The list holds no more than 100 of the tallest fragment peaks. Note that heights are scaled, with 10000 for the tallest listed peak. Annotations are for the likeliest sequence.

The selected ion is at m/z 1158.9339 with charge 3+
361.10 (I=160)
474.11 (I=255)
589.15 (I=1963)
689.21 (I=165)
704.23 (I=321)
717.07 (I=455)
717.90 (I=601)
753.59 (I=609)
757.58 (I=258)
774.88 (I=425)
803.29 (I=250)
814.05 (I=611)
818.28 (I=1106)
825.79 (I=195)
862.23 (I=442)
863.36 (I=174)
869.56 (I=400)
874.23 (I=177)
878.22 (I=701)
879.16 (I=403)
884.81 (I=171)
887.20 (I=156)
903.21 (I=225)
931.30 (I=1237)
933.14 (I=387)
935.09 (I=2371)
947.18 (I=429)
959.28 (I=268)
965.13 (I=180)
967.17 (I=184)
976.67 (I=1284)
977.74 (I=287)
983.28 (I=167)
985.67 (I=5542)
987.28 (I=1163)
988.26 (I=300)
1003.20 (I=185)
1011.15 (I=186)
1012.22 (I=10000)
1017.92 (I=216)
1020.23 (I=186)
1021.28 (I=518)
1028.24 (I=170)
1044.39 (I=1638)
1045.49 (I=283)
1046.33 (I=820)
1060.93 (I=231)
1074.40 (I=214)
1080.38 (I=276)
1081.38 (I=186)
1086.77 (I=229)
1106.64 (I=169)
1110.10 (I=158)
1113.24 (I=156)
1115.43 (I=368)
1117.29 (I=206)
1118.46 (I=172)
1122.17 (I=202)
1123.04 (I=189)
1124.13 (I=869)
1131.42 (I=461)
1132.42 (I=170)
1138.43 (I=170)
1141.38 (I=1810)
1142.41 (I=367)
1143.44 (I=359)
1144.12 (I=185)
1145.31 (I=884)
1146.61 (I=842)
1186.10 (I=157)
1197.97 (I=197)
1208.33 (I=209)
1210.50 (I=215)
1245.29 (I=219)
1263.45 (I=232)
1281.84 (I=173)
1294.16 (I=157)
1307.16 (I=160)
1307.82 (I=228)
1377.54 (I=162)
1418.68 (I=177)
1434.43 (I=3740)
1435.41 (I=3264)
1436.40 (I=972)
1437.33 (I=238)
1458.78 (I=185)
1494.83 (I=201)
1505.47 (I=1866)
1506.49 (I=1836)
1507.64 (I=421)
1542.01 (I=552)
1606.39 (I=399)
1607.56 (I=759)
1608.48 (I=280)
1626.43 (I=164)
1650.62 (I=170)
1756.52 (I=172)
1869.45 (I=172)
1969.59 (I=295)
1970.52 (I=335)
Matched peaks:
- 589.15: y5
- 704.23: y6 +D
- 862.23: y8 +SA
- 933.14: y9 +A
- 1080.38: y10 +F
- 1208.33: y12 +GA
- 1434.43: y14 +PE
- 717.90: y14++
- 1505.47: y15 +A
- 1606.39: y16 +T
- 803.29: b5
- 987.28: b7 +AL
- 1044.39: b8 +G
- 1145.31: b9 +T
- 935.09: b16++
- 985.67: b17++ +T
- 1012.22: b18-H2O++
- 959.28: a7
- 863.36: y8 13C
- 988.26: b7 13C
- 1045.49: b8 13C
- 1081.38: y10 13C
- 1435.41: y14 13C
- 1506.49: y15 13C
Peptide: (tmt)-ELEAMALGTPAEAIEITAPEGAFASADTLLSR (0.99)
Mods: a TMT 6/10/11-plex tag on the N-terminus; Molecular formula: C149[13C]4H249N36[15N]O52S; Precursor mass error: -0.1 ppm; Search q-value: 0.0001; Protein's organism: Mus musculus; Precursor neutral mass: 3473.780 Da

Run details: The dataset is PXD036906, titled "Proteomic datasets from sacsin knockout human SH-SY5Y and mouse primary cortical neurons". This sample is of Mus musculus origin. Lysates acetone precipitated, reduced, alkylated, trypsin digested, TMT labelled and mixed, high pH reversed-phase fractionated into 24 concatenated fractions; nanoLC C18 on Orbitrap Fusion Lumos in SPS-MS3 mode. The proteins were cleaved with trypsin. The experiment used CID for fragmentation. Fragment tolerance: 0.5 m/z.